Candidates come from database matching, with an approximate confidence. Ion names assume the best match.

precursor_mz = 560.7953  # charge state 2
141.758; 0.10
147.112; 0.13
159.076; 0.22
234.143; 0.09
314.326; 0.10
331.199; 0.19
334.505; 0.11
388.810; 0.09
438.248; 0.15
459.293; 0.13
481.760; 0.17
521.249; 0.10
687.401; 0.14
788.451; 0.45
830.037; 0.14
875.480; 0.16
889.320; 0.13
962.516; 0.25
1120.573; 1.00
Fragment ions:
m/z 147.11: y1 +K
m/z 234.14: y2 +S
m/z 331.20: y3 +P
m/z 459.29: y4 +K
m/z 687.40: y6 +VE
m/z 788.45: y7 +T
m/z 875.48: y8 +S
m/z 438.25: y8^2+
m/z 962.52: y9 +S
m/z 481.76: y9^2+
m/z 159.08: b2 +SA
Assignment: SASSTVEKPSK 0.99
PTMs: none
Bond coverage: 8 of 10
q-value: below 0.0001
Organism: Homo sapiens
Neutral mass: 1119.576 Da
Cleavage: one end was not made by the enzyme

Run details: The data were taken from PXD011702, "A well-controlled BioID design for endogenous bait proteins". The origin of the sample is Homo sapiens. The sample: strain: HCT116; material: cells; treatment: doxorubicin and biotin; dose: doxorubicin 1 µM; biotin 50 µM; time: 24 h; medium: McCoy's 5A with dialyzed FBS; extract: streptavidin enrichment of biotinylated proteins. Proteins were cut into peptides with trypsin. Note that the instrument was Q Exactive. Processing: isotope clusters collapsed and converted to charge 1; other peaks left as measured.